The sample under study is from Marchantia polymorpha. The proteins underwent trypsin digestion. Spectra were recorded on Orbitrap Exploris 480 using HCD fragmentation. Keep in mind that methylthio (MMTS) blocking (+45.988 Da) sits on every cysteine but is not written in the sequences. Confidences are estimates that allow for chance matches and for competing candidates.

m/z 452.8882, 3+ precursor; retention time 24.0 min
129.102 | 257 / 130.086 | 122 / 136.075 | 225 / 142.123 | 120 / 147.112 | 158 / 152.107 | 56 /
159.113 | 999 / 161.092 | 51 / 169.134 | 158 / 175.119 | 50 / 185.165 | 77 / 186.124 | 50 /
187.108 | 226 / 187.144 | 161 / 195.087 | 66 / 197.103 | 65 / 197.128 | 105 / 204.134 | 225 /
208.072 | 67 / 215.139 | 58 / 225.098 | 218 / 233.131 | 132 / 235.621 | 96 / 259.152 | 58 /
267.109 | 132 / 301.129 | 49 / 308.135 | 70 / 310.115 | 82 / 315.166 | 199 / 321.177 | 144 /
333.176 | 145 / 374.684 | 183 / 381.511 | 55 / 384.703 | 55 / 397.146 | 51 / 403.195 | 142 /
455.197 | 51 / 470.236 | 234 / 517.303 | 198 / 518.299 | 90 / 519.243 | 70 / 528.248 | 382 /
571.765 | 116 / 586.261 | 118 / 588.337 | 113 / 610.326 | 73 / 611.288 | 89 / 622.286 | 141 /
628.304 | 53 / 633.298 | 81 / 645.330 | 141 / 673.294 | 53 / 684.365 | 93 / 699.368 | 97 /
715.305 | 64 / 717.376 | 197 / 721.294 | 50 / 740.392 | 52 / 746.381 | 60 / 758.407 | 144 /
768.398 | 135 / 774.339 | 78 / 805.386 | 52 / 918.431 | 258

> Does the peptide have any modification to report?
Negative.

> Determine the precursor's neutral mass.
Evaluating 3 × (m/z − 1.00728) gives 1355.643 Da.

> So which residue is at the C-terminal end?
K, lysine.

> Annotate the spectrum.
147.11 is y1 +K, 204.13 is y2 +G, 333.18 is y3 +E, 470.24 is y4 +H, 235.62 is y4++, 633.30 is y5 +Y, 746.38 is y6 +L, 918.43 is y8 +GD, 528.25 is y9++ +H, 571.77 is y10++ +S, 381.51 is y10+++, 622.29 is y11++ +T, 215.14 is b2 +LT, 129.10 is y1-H2O, 130.09 is y1-NH3, 186.12 is y2-H2O, 187.11 is y2-NH3, 315.17 is y3-H2O, 519.24 is y9-H2O++, 197.13 is b2-H2O, 187.14 is a2, 310.12 is int. HGD, 397.15 is int. SHGD, 136.08 is immonium Y

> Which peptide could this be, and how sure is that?
LTSHGDLYHEGK
Probability correct: 99%